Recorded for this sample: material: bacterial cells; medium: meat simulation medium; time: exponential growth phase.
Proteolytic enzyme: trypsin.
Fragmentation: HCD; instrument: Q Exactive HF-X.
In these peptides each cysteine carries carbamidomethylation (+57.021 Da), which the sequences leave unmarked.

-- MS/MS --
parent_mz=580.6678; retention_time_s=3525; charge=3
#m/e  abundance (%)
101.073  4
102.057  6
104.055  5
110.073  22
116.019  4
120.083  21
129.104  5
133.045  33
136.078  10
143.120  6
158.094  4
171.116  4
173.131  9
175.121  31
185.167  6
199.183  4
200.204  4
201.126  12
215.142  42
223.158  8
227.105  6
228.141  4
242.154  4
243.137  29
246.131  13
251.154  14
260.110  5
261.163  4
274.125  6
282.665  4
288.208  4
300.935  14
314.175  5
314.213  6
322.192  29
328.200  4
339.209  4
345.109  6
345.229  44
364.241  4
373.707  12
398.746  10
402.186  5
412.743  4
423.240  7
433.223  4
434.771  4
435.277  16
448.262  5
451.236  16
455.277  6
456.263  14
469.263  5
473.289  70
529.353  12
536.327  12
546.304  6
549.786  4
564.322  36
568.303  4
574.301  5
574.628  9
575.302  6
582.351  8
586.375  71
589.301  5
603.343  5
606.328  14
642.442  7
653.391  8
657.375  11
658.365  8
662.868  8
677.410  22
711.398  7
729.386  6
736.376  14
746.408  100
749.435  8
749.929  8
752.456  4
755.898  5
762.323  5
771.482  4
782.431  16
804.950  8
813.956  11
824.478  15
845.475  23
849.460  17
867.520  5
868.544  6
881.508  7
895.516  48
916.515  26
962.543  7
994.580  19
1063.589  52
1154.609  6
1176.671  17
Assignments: 101.073: immonium Q; 102.057: immonium E; 110.073: immonium H; 120.083: immonium F; 133.045: immonium C(cam); 143.120: int. AV-CO; 158.094: y1-NH3+; 171.116: int. AV; 175.121: y1+; 215.142: a2+; 223.158: int. LH-CO; 242.154: int. LQ; 243.137: b2+; 246.131: int. CL-CO; 251.154: int. LH; 260.110: int. VC; 261.163: int. IF; 274.125: int. CL; 282.665: b5++; 288.208: y2+; 314.175: b3+; 322.192: int. ALH; 328.200: y3-NH3+; 339.209: b6++; 345.229: y3+; 364.241: int. LHI; 373.707: y6++; 402.186: int. CLQ; 412.743: b7++; 423.240: y7++; 435.277: int. ALHI; 448.262: b8++; 451.236: int. EALH; 455.277: y4-H2O+; 456.263: y4-NH3+; 469.263: int. HIFA; 473.289: y4+; 536.327: a5+; 564.322: b5+; 586.375: y5+; 657.375: y11++; 677.410: b6+; 729.386: y6-NH3+; 746.408: y6+; 749.435: y13++; 804.950: y14-H2O++; 813.956: y14++; 824.478: b7+; 845.475: y7+; 867.520: a8+; 895.516: b8+; 916.515: y8+; 994.580: b9+; 1063.589: y9+; 1154.609: b10+; 1176.671: y10+
Shortlist:
- IEALHIFAVCLQGIR (0.99)
Modified residues: only the fixed ones
Calculated mass: 1738.9552 Da
Intensity explained: 76%
Cleavages seen: 14 of 14
From protein: PTS mannose/fructose/sorbose transporter subunit IIC (RAK27_14620, A0AAW9JW93)
Protein positions: 137-151
Protein's organism: Carnobacterium maltaromaticum